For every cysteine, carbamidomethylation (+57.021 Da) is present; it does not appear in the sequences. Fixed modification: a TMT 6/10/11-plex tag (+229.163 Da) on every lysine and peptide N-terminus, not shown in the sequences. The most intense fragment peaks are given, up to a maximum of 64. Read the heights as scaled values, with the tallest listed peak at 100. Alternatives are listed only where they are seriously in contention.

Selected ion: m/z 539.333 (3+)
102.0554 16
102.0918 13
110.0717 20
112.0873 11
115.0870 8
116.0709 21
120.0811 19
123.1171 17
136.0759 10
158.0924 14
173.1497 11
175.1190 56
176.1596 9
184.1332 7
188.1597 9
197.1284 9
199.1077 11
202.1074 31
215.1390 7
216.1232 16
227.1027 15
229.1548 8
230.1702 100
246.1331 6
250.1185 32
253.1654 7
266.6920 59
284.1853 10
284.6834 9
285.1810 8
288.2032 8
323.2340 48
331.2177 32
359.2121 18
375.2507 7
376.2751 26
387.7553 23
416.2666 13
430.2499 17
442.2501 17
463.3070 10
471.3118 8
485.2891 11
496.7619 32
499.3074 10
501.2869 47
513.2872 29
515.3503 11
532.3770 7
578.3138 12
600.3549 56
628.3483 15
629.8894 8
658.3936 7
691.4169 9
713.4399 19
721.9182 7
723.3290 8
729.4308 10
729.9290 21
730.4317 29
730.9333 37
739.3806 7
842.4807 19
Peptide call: EAAVLELEKR
Confidence in the match: 99%
PTMs: only the fixed ones
Elemental formula: C66[13C]8H128N16[15N]2O21
Matched intensity: 40%
Cleavages seen: 8 of 9
From protein: Tyrosine-protein kinase Fer (Fer, P70451)
Fragment assignments:
- whole tag, 230.1702
- y2 2+, 266.6920
- y1, 175.1190
- b4, 600.3549
- b3, 501.2869
- y4 2+, 387.7553
- b5, 713.4399
- b6, 842.4807
- b1, 359.2121
- b2, 430.2499
- immonium E, 102.0554
- y1-NH3, 158.0924
- immonium R-NH3, 112.0873
- y2-NH3, 515.3503
- internal ELEK, 729.4308
- y2, 532.3770

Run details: The sample material stems from Mus musculus. Sample conditions: strain: C57BL/6 background; material: tibialis anterior muscle; health: mixed: healthy and Duchenne muscular dystrophy models; multiplexed genotypes: wild type, mdx, mdx52 (3 mice each); fraction: IEF fraction 66. Digestion of the proteins employed trypsin. Which instrument and fragmentation? Q Exactive and HCD.